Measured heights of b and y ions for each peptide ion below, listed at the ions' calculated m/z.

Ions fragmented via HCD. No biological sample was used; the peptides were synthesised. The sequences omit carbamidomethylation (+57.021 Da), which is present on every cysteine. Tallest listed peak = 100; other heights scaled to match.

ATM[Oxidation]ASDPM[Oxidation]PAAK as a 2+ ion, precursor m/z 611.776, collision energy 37
147.113 9 y1+
173.092 10 b2+
218.150 16 y2+
289.187 4 y3+
315.668 5 y6++
320.127 17 b3+
386.240 95 y4+
391.165 5 b4+
525.733 2 y10++
533.275 5 y5+
593.224 1 b6+
630.328 100 y6+
745.355 11 y7+
832.387 22 y8+
837.312 1 b8+
903.424 25 y9+
1050.459 2 y10+

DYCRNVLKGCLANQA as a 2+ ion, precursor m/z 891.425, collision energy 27
218.114 12 y2+
332.156 19 y3+
403.194 8 y4+
439.128 2 b3+
516.278 5 y5+
595.229 8 b4+
633.790 4 b10++
672.364 3 y12++
690.332 11 b11++
709.272 7 b5+
725.850 22 b12++
733.330 21 y7+
752.380 7 y13++
782.872 43 b13++
808.341 41 b6+
833.911 53 y14++
846.901 46 b14++
861.425 36 y8+
921.425 100 b7+
974.509 15 y9+
1049.520 73 b8+
1106.541 8 b9+
1266.572 4 b10+
1379.656 5 b11+
1450.693 8 b12+

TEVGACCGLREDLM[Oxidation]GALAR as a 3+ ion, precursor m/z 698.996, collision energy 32
175.119 10 y1+
231.098 79 b2+
246.156 1 y2+
330.166 4 b3+
359.240 2 y3+
387.187 2 b4+
430.277 1 y4+
458.225 1 b5+
487.299 8 y5+
574.298 5 y10++
630.840 1 y11++
634.334 5 y6+
659.351 10 y12++
739.366 20 y13++
747.418 6 y7+
819.381 25 y14++
854.900 16 y15++
862.445 1 y8+
883.411 100 y16++
932.945 66 y17++
991.488 3 y9+
997.466 2 y18++

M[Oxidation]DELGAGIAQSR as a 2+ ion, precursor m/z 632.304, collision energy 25
175.119 3 y1+
262.151 14 y2+
263.070 55 b2+
351.698 1 y7++
380.209 1 y8++
390.210 13 y3+
392.112 81 b3+
436.751 1 y9++
461.247 43 y4+
501.272 1 y10++
505.196 33 b4+
558.786 1 y11++
562.218 8 b5+
574.331 9 y5+
631.352 55 y6+
633.255 12 b6+
690.276 5 b7+
702.389 22 y7+
759.411 100 y8+
803.360 7 b8+
872.495 33 y9+
874.398 2 b9+
1001.537 10 y10+
1002.456 1 b10+
1089.488 1 b11+
1116.564 3 y11+

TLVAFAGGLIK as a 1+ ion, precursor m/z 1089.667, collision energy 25
147.113 2 y1+
215.139 5 b2+
260.197 5 y2+
314.207 9 b3+
373.281 8 y3+
385.245 18 b4+
430.302 30 y4+
487.324 82 y5+
532.313 16 b5+
558.361 53 y6+
603.350 20 b6+
660.372 10 b7+
705.429 49 y7+
717.393 68 b8+
776.466 43 y8+
830.477 100 b9+
875.535 18 y9+
943.561 43 b10+

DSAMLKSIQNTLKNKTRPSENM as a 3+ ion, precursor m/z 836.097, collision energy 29
150.058 3 y1+
203.066 10 b2+
264.101 3 y2+
274.103 49 b3+
405.144 53 b4+
518.228 20 b5+
538.761 8 y9++
544.774 4 b10++
577.229 15 y5+
595.298 7 b11++
602.809 16 y10++
646.323 3 b6+
659.351 8 y11++
709.875 6 y12++
733.355 13 b7+
766.896 7 y13++
772.909 5 b14++
830.925 13 y14++
834.377 25 y7+
846.439 4 b8+
887.467 25 y15++
887.480 25 b16++
930.983 100 y16++
962.472 14 y8+
965.531 17 b17++
974.498 5 b9+
995.031 93 y17++
1051.573 56 y18++
1076.515 34 y9+
1088.541 3 b10+
1117.093 19 y19++
1122.094 3 b20++
1152.612 7 y20++
1189.588 2 b11+
1204.610 14 y10+
1302.672 3 b12+
1317.694 3 y11+

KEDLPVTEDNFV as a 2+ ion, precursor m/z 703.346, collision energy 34
118.086 21 y1+
258.145 29 b2+
265.155 54 y2+
373.172 24 b3+
486.256 100 b4+
571.272 6 b10++
583.309 12 b5+
644.806 20 b11++
682.377 92 b6+
783.425 32 b7+
912.467 23 b8+
920.436 11 y8+
1027.494 48 b9+
1141.537 81 b10+